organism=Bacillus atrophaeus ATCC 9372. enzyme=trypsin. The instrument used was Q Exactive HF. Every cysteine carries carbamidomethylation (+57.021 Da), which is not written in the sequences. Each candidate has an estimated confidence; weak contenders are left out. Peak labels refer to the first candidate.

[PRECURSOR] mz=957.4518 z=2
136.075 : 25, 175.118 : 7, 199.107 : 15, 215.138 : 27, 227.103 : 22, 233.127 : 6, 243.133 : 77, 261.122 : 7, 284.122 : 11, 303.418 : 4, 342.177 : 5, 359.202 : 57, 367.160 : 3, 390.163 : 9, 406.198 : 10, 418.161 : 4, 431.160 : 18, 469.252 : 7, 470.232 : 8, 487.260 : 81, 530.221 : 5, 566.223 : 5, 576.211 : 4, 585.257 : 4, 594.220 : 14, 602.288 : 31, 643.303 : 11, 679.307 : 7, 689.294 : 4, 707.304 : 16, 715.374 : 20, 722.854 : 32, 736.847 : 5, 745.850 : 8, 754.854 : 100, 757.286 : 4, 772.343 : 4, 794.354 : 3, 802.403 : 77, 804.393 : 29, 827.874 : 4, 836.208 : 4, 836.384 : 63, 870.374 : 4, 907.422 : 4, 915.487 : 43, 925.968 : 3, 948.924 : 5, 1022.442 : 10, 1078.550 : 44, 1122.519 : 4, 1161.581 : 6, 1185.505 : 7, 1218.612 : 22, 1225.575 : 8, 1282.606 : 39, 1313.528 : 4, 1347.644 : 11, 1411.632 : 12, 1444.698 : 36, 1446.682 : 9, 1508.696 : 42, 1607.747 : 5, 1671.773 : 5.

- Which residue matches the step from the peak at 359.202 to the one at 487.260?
  They sit 128.058 apart, and that matches glutamine (Q) (residue mass 128.059).

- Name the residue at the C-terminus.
  It is arginine (R).

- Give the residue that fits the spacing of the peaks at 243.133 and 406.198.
  The gap is 163.065, which matches tyrosine (Y), residue mass 163.063.

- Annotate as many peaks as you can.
  y1+ (175.12), y3+ (359.20), y4+ (487.26), y5+ (602.29), y6+ (715.37), y7+ (802.40), y8+ (915.49), y9+ (1078.55), y10+ (1225.58), y11+ (1282.61), y13+ (1508.70), y13++ (754.85), y14+ (1671.77), y14++ (836.38), b2+ (243.13), b3+ (406.20), y3-NH3+ (342.18), y4-H2O+ (469.25), y4-NH3+ (470.23), y5-NH3+ (585.26), y10-CH4SO+ (1161.58), y11-CH4SO+ (1218.61), y12-CH4SO+ (1347.64), y13-CH4SO+ (1444.70), y13-CH4SO++ (722.85), y13-H2O++ (745.85), y14-NH3++ (827.87), a2+ (215.14), internal PE-CO (199.11), internal PE (227.10), internal YP-CO (233.13), internal YP (261.12), internal PEG (284.12), internal EYP (390.16), internal PEGM(+15.99) (431.16), internal PEGM(+15.99)Y (594.22), internal PEGM(+15.99)YL (707.30), immonium Y (136.08)

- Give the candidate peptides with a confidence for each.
    IEYPEGM(+15.99)YLSIDQPSR: 0.99

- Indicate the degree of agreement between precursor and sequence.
  Error +0.7 ppm vs. calculated m/z 957.4511.

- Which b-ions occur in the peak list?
  b2 and b3.

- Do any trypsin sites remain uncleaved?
  None present.

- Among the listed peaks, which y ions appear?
  y1, y3, y4, y5, y6, y7, y8, y9, y10, y11, y13 and y14.